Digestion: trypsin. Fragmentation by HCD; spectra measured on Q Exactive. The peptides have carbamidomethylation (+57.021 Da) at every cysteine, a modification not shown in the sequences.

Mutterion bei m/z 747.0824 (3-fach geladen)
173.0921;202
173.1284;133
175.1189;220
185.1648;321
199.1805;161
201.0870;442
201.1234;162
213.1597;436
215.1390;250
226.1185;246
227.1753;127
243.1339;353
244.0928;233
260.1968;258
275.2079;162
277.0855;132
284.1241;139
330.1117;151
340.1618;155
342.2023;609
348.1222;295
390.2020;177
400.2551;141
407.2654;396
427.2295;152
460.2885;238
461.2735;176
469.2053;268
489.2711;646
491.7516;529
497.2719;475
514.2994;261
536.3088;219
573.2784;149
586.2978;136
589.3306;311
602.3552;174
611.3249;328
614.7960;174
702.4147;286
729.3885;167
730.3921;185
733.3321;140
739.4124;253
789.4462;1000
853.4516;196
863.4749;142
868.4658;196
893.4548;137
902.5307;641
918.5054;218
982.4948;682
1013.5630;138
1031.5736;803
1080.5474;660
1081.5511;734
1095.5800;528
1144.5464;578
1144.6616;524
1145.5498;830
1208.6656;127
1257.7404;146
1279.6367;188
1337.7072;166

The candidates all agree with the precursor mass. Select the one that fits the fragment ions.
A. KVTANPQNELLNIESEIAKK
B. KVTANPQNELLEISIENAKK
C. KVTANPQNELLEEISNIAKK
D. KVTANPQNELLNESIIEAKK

Pick B, KVTANPQNELLEISIENAKK.

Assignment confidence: 99%
What each peak is: y2 at 275.2079; internal-NPQ at 340.1618; b4 at 400.2551; b8^2 at 427.2295; y4 at 460.2885; internal-PQNE at 469.2053; b9^2 at 491.7516; b5-17 at 497.2719; b5 at 514.2994; y5 at 589.3306; y6 at 702.4147; b7 at 739.4124; y7 at 789.4462; b8 at 853.4516; y15^2 at 863.4749; y8 at 902.5307; b9 at 982.4948; y9-18 at 1013.5630; y9 at 1031.5736; b10 at 1095.5800; y10 at 1144.6616; b11 at 1208.6656; y11 at 1257.7404; b12 at 1337.7072
Probable second peptide in the scan: AEM(+15.99)PSNIM(+15.99)TYFR, charge 2, m/z 746.33; its peaks: y1 at 175.1189; b2 at 201.0870; b3 at 348.1222; y4 at 586.2978; y5 at 733.3321; y9 at 1144.5464